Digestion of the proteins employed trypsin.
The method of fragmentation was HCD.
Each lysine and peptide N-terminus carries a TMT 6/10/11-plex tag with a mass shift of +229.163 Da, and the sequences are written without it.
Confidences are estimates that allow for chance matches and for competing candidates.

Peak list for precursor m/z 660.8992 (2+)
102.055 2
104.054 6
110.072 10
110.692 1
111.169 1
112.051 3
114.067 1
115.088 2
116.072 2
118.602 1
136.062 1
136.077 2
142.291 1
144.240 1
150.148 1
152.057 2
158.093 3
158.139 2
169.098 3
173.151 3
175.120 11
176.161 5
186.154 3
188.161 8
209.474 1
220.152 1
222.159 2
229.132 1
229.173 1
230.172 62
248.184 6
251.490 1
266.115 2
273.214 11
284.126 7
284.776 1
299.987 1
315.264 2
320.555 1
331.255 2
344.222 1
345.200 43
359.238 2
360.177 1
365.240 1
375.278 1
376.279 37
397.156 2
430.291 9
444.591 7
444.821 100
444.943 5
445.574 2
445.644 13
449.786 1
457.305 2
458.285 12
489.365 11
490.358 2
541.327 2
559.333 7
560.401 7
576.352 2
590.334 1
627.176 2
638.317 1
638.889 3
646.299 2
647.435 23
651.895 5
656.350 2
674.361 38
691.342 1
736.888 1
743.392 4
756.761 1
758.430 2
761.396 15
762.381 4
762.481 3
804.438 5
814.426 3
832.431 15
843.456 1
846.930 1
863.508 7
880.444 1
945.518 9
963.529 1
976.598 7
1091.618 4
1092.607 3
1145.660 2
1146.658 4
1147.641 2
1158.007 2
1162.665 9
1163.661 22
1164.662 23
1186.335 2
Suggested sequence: DLTDSAIK
Match confidence: secure, 99%
Chemical formula: C52[13C]8H103N11[15N]2O19; Theoretical neutral mass: 1319.7702 Da; Mass error: +10.3 ppm; Explained intensity: 47%; Backbone bonds with an ion: 7 of 7; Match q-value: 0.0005; Neutral mass: 1319.784 Da
Peaks accounted for: cleaved tag (230.172), b1 (345.200), b4 (674.361), y1 (376.279), y4 (647.435), b5 (761.396), b6 (832.431), b2 (458.285), y2 (489.365), a2 (430.291), b7 (945.518), y7 (976.598), b3 (559.333), y6 (863.508), y3 (560.401), a6 (804.438), p-H2O++ (651.895), b6-H2O (814.426), b4-H2O (656.350), b3-H2O (541.327)